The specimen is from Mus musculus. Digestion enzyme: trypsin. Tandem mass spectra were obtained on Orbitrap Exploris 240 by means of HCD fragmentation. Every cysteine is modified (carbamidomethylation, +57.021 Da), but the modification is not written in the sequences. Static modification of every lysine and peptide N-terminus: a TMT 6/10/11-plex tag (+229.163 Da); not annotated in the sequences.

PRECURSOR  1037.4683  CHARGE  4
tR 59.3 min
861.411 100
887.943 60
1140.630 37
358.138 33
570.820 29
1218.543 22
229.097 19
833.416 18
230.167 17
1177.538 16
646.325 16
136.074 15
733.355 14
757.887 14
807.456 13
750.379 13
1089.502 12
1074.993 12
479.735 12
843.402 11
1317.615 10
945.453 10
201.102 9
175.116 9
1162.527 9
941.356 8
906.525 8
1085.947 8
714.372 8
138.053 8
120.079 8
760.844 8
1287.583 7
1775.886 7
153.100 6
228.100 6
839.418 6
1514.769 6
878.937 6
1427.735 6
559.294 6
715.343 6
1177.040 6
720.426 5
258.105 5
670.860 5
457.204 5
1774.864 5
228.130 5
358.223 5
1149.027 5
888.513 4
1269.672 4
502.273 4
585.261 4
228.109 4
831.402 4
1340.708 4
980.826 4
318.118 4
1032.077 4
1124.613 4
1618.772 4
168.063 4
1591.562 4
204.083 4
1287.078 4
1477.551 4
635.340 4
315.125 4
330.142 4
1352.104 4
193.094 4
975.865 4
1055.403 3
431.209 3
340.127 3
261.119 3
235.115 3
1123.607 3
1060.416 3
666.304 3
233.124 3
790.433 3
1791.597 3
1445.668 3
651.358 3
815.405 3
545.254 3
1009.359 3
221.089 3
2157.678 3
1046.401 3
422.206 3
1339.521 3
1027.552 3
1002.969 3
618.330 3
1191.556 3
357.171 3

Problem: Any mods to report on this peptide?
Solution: No.

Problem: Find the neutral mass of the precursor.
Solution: 4145.844 Da, obtained as 4 × (m/z − 1.00728).

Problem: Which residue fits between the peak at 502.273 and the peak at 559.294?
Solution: For a gap of 57.021, the match is glycine (G), with residue mass 57.021.

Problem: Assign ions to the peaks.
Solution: 175.12 -> y1 +R, 720.43 -> y4 +GMK, 807.46 -> y5 +S, 906.53 -> y6 +V, 1140.63 -> y8 +PH, 570.82 -> y8^2+, 1269.67 -> y9 +E, 635.34 -> y9^2+, 1340.71 -> y10 +A, 670.86 -> y10^2+, 1427.74 -> y11 +S, 714.37 -> y11^2+, 1514.77 -> y12 +S, 757.89 -> y12^2+, 839.42 -> y13^2+ +Y, 887.94 -> y14^2+ +P, 945.45 -> y15^2+ +D, 1002.97 -> y16^2+ +D, 1074.99 -> y18^2+ +GS, 1177.04 -> y20^2+ +GF, 1287.08 -> y22^2+ +GY, 358.22 -> b1 +Q, 502.27 -> b3 +GS, 559.29 -> b4 +G, 646.33 -> b5 +S, 733.36 -> b6 +S, 861.41 -> b7 +Q, 1089.50 -> b9 +PM, 1218.54 -> b10 +E, 1317.62 -> b11 +V, 1445.67 -> b12 +Q, 790.43 -> y5-17, 888.51 -> y6-18, 1123.61 -> y8-17, 878.94 -> y14-18^2+, 715.34 -> b6-18, 843.40 -> b7-18, 618.33 -> a5, 833.42 -> a7, 193.09 -> int(GY-28), 201.10 -> int(PM-28), 221.09 -> int(GY), 228.13 -> int(VQ), 229.10 -> int(PM), 233.12 -> int(PY-28), 235.12 -> int(PH), 258.11 -> int(QE), 261.12 -> int(PY), 315.13 -> int(QEG), 340.13 -> int(PME-18), 357.17 -> int(EVQ), 358.14 -> int(PME), 457.20 -> int(PMEV), 585.26 -> int(PMEVQ), 120.08 -> imm F, 136.07 -> imm Y, 230.17 -> whole tag, 1124.61 -> y8-17 isotope, 1287.58 -> y22^2+ isotope

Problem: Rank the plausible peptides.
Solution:
1. QGSGSSQPMEVQEGYGFGSDDPYSSAEPHVSGMKR	0.99